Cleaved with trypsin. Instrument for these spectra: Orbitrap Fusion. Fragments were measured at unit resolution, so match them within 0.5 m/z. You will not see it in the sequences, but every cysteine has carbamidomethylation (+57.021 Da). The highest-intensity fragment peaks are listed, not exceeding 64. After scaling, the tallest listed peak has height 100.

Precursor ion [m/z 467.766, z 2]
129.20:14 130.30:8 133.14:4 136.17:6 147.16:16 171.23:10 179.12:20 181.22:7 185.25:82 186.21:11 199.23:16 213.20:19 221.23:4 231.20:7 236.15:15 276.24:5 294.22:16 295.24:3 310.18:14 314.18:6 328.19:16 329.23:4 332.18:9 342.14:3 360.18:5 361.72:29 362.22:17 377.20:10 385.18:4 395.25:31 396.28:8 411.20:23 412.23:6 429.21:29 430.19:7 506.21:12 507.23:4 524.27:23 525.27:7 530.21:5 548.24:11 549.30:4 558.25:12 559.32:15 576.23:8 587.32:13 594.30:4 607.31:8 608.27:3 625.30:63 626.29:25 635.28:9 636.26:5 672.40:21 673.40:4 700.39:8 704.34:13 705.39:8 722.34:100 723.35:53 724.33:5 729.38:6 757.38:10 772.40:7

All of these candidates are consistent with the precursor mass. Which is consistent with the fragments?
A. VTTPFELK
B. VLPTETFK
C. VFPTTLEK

B fits best. b and y ions matched: 1 for A, 10 for B and 2 for C.

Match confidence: 0.99
Fragment annotation: 147.16 y1 +K, 294.22 y2 +F, 395.25 y3 +T, 524.27 y4 +E, 625.30 y5 +T, 722.34 y6 +P, 361.72 y6²⁺, 213.20 b2 +VL, 310.18 b3 +P, 411.20 b4 +T, 129.20 y1-H2O, 276.24 y2-H2O, 377.20 y3-H2O, 506.21 y4-H2O, 607.31 y5-H2O, 704.34 y6-H2O, 185.25 a2, 396.28 y3 iso1, 412.23 b4 iso1, 525.27 y4 iso1, 626.29 y5 iso1, 723.35 y6 iso1